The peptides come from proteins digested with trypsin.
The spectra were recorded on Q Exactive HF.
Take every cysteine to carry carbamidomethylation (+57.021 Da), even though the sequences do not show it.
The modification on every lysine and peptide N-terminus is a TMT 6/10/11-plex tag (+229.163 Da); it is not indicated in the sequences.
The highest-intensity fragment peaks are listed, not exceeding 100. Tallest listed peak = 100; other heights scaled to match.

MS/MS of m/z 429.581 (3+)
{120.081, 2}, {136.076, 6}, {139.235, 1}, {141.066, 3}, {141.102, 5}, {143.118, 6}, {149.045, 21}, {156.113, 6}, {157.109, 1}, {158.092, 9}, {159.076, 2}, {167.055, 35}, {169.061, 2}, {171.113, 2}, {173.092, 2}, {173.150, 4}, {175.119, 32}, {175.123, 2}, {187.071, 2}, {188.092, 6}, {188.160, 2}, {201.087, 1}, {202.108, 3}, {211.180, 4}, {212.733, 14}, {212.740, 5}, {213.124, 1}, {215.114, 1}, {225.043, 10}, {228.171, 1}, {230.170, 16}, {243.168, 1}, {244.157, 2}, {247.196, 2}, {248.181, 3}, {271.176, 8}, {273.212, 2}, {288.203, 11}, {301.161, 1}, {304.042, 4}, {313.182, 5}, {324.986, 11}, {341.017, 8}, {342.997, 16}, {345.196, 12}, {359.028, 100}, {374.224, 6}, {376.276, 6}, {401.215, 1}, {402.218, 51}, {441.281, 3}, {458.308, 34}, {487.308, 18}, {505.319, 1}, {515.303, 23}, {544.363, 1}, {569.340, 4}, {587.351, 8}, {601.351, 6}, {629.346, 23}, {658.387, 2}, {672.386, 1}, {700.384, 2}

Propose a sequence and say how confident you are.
{"DGLNAEGLLR": 0.99}

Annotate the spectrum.
y1 = 175.119, y2 = 288.203, y4 = 458.308, y5 = 587.351, y6 = 658.387, b1 = 345.196, b2 = 402.218, b3 = 515.303, b4 = 629.346, b5 = 700.384, y1-H2O = 157.109, y1-NH3 = 158.092, y2-NH3 = 271.176, y4-NH3 = 441.281, y5-H2O = 569.340, a2 = 374.224, a3 = 487.308, a4 = 601.351, a5 = 672.386, internal GL-CO = 143.118, internal EG-CO = 159.076, internal EG-H2O = 169.061, internal GL = 171.113, internal AE-CO = 173.092, internal EG = 187.071, internal AE = 201.087, whole tag = 230.170

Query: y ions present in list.
y1, y2, y4, y5 and y6.

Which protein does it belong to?
Regucalcin (Rgn, Q64374), residues 265 to 274.